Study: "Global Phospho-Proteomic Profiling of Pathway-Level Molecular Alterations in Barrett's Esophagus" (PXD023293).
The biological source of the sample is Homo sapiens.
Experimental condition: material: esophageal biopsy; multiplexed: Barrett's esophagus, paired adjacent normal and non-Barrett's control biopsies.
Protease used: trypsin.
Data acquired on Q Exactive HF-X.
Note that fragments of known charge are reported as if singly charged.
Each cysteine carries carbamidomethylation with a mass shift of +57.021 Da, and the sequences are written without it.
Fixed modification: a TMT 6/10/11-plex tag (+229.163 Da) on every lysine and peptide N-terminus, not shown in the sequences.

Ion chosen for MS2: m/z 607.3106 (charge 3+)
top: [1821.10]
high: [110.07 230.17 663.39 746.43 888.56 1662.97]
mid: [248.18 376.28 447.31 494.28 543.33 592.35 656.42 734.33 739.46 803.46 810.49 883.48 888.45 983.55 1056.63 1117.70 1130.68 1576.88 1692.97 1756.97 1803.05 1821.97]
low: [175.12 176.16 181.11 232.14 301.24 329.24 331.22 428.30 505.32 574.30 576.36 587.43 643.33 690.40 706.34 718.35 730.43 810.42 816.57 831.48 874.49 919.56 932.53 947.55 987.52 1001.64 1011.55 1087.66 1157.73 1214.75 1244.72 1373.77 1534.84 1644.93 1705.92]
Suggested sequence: TENCVVGIQANTER
Reliability: 85%
Monoisotopic mass: 1818.9097 Da
Intensity explained: 12%
Protein: Fumarate hydratase, mitochondrial (FH, P07954)
Organism: Homo sapiens
Matched peaks:
m/z 230.17: tag ion
m/z 734.33: b4
m/z 888.45: y8
m/z 175.12: y1
m/z 331.22: b1
m/z 574.30: b3
m/z 987.52: y9
m/z 706.34: a4
m/z 718.35: y6